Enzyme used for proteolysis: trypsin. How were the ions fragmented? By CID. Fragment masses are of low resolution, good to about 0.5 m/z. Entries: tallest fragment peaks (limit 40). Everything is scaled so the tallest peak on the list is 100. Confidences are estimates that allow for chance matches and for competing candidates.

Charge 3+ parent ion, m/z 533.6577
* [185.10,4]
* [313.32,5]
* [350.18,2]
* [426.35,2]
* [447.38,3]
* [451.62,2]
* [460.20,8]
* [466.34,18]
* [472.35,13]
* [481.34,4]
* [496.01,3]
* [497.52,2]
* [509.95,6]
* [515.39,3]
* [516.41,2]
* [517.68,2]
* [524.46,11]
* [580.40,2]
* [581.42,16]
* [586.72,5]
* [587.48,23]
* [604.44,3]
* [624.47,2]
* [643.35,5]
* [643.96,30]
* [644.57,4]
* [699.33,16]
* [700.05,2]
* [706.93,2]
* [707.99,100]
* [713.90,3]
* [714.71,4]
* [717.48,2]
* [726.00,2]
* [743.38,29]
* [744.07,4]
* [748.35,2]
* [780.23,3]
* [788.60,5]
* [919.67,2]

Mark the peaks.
[(581.42, "y5"), (481.34, "y8^2"), (587.48, "y10^2"), (643.96, "y11^2"), (707.99, "y12^2"), (743.38, "y13^2"), (185.10, "b2"), (313.32, "b3"), (426.35, "b4"), (919.67, "b8"), (509.95, "b9^2"), (466.34, "y4-18"), (472.35, "y8-18^2 or y12^3"), (699.33, "y12-18^2 or y12-17^2")]

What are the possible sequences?
LAQLVIDR[Label:13C(6)15N(4)]VPSIEK[Label:13C(6)15N(2)]
Assignment confidence: 99%

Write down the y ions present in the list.
y5, y8, y10, y11, y12 and y13.

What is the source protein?
Glutamate-1-semialdehyde 2,1-aminomutase 1 (hemL1, A6QHK1), residues 97 to 110.